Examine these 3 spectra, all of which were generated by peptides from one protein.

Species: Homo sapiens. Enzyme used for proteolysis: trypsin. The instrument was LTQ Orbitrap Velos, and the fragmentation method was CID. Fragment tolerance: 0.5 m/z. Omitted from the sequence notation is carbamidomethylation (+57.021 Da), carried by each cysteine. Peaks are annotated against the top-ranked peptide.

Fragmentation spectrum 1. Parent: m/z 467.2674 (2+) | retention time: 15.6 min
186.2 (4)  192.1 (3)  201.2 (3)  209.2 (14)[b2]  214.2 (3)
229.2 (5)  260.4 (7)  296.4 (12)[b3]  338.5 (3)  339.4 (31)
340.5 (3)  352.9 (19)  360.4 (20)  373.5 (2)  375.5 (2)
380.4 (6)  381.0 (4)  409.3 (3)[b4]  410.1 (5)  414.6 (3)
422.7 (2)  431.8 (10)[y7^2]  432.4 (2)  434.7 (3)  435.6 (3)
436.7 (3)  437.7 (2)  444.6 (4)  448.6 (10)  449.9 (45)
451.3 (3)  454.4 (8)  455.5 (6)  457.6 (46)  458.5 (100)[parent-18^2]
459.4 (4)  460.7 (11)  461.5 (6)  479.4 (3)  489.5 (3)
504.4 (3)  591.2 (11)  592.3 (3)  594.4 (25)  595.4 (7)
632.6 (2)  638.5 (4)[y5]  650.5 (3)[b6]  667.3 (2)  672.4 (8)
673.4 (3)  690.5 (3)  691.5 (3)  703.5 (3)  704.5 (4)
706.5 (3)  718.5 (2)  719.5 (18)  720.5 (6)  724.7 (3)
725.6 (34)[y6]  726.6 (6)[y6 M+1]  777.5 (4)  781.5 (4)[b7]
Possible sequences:
#1 AHSIQIMK[+6.0201] (prob. 0.98)

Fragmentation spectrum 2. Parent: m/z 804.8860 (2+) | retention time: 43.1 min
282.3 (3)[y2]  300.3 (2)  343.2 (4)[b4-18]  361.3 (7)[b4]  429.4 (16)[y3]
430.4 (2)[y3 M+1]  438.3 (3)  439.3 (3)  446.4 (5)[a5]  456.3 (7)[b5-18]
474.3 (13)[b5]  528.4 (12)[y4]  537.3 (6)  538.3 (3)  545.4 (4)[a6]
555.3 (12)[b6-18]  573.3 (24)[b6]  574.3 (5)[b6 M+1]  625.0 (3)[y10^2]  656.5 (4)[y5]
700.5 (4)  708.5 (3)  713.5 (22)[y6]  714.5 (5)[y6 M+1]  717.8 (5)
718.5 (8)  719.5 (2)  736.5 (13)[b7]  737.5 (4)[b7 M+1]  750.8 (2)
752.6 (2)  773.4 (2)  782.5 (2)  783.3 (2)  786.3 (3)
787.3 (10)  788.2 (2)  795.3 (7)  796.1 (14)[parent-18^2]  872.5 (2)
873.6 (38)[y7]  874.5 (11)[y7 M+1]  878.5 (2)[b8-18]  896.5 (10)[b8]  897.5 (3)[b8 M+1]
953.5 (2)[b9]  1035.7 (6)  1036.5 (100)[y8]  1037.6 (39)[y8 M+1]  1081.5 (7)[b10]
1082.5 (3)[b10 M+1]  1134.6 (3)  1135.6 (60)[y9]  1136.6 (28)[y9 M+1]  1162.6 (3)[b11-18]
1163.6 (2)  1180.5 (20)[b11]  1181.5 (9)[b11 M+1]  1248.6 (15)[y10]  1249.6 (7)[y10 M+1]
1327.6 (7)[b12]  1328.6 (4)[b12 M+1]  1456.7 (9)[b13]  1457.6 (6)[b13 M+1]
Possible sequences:
#1 SSGEIVYCGQVFEK[+6.0201] (prob. 0.99)

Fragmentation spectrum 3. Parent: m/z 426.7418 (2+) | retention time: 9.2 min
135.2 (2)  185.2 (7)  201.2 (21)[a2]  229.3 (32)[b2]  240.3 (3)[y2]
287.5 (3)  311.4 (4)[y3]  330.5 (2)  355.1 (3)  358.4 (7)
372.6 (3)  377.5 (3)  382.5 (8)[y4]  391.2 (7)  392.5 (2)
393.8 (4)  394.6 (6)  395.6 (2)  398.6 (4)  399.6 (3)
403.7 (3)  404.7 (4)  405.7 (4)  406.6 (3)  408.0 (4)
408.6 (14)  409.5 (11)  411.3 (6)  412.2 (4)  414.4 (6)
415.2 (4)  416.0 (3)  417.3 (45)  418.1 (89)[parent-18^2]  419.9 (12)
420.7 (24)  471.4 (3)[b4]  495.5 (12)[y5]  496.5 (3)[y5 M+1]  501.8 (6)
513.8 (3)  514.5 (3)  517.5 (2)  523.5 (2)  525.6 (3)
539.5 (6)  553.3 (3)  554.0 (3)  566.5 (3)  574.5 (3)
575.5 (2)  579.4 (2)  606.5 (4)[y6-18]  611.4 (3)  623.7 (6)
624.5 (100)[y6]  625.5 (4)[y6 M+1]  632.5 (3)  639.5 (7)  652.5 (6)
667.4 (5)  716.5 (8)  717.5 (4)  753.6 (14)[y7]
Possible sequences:
#1 VEEIAASK[+6.0201] (prob. 0.99)

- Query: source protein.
  Large ribosomal subunit protein eL20 (RPL18A, Q02543).

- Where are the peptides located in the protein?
  SSGEIVYCGQVFEK (57-70), AHSIQIMK (121-128), VEEIAASK (129-136).

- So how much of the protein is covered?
  covered=30; length=176 residues; coverage=17%